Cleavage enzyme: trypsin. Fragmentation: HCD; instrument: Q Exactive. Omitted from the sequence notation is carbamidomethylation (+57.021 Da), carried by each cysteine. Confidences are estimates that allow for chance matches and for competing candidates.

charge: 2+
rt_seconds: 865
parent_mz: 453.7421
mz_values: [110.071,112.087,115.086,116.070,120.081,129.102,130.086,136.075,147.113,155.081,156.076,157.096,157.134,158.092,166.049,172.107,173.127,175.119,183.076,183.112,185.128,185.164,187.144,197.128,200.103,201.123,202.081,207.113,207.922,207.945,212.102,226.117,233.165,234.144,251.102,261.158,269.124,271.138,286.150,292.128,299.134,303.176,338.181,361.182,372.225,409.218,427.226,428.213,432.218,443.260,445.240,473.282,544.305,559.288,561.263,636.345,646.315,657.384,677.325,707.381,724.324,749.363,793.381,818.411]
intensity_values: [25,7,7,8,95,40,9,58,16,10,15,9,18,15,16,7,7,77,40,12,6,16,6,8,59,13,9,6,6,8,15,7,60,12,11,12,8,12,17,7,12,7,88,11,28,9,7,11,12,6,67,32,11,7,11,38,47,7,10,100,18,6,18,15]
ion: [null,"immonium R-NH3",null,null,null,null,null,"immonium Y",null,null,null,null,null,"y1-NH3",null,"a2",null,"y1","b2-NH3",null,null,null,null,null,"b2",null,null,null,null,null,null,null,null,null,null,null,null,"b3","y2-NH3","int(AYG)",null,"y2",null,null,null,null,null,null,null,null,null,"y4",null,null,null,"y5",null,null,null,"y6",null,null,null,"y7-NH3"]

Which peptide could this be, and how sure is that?
1) AQAYGLQR (prob. 99%)